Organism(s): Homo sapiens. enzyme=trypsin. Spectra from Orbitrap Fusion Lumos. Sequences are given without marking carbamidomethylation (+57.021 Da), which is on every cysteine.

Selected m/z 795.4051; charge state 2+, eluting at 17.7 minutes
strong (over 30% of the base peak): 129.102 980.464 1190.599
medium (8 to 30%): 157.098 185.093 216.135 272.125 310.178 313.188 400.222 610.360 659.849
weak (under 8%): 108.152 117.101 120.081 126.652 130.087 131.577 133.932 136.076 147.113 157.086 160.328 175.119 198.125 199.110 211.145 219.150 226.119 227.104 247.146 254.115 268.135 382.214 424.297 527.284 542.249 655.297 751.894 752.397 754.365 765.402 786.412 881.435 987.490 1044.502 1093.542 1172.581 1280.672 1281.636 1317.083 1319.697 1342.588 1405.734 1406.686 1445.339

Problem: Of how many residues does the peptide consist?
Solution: Residues: 14.

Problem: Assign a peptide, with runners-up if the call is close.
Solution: SPSKPLPEVTDEYK 99%

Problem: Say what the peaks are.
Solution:
ion	m/z
y10+	1190.599
y8+	980.464
y1-H2O+	129.102
b2+	185.093
internal-SK	216.135
a2+	157.098
b4+	400.222
internal-PSK	313.188
y2+	310.178
b3+	272.125
b6+	610.360
y11++	659.849
y5+	655.297
internal-SK-H2O	198.125
y9+	1093.542
b3-H2O+	254.115
y1+	147.113
prec-H2O++	786.412
internal-PE	227.104
y13++ 13C	752.397
y12+	1405.734
imm(Y)	136.076
internal-PEVTD	542.249
y6+	754.365
y13++	751.894
y10-H2O+	1172.581
b4-H2O+	382.214
internal-PL	211.145
internal-PE-CO	199.110
y1-NH3+	130.087

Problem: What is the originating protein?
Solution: Lupus La protein (SSB, P05455), residues 92 to 105.

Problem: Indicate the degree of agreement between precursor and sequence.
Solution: Error in ppm: -1.8 (calculated m/z 795.4065).

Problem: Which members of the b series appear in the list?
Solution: b2, b3, b4 and b6.